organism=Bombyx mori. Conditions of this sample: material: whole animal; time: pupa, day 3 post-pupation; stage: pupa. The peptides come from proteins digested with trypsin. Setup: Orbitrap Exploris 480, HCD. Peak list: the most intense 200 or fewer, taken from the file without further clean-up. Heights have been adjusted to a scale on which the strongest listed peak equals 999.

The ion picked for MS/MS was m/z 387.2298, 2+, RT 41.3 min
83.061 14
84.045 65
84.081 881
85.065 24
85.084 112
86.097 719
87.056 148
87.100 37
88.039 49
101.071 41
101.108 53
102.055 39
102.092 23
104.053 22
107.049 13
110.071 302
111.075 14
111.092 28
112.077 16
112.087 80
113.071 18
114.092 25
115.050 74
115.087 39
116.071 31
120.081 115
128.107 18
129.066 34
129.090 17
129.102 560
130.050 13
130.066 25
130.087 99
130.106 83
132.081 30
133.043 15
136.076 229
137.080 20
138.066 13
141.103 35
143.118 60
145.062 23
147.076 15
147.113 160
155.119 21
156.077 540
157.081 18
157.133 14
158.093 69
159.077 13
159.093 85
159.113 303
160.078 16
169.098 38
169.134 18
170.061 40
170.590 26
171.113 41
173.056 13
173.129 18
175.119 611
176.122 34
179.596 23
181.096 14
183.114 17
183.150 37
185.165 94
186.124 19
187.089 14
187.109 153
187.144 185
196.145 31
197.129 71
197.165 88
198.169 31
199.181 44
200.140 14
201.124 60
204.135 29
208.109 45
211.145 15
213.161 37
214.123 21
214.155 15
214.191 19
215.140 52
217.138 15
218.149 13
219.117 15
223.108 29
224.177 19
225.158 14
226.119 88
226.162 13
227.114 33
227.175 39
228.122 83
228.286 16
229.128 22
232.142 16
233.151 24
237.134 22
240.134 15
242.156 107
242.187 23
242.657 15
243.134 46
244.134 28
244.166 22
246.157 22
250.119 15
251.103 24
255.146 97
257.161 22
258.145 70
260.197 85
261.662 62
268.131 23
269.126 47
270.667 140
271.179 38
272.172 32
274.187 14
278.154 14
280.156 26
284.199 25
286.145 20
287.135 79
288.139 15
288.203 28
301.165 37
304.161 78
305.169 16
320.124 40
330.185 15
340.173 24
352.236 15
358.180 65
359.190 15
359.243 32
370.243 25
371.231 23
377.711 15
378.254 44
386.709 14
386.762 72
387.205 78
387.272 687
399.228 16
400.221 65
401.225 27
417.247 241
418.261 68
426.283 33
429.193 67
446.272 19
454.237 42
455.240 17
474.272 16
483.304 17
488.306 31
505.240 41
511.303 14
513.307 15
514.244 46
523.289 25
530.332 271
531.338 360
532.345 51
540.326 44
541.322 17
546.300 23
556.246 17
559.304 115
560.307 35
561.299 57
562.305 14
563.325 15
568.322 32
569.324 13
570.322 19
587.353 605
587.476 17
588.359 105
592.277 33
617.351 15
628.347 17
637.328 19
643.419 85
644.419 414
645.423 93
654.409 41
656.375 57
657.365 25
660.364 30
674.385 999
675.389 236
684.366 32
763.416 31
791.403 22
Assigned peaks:
84.045  E-18 immonium
86.097  L/I immonium
87.100  L/I immonium M+1
102.055  E immonium
112.087  R-17 immonium
158.093  y1-17
159.113  a2
169.098  b2-18
175.119  y1
176.122  y1 M+1
187.109  b2
226.119  b3-18
240.134  internal SGL-18
258.145  internal SGL
284.199  internal GLI
287.135  y2-17
288.139  y2-17 M+1
304.161  y2
371.231  internal SGLI
400.221  y3-17
401.225  y3-17 M+1
417.247  y3
513.307  y4-17
530.332  y4
570.322  y5-17
587.353  y5
588.359  y5 M+1
656.375  y6-18
674.385  y6
675.389  y6 M+1
Proposed sequence: VSGLIER (almost certain, 99%)
Modified residues: none
Formula: C33H60N10O11
Calculated mass: 772.4443 Da
Error: +1.0 ppm
Intensity explained: 34%
Backbone bonds with an ion: 6 of 6
Residues whose order the peaks leave open: none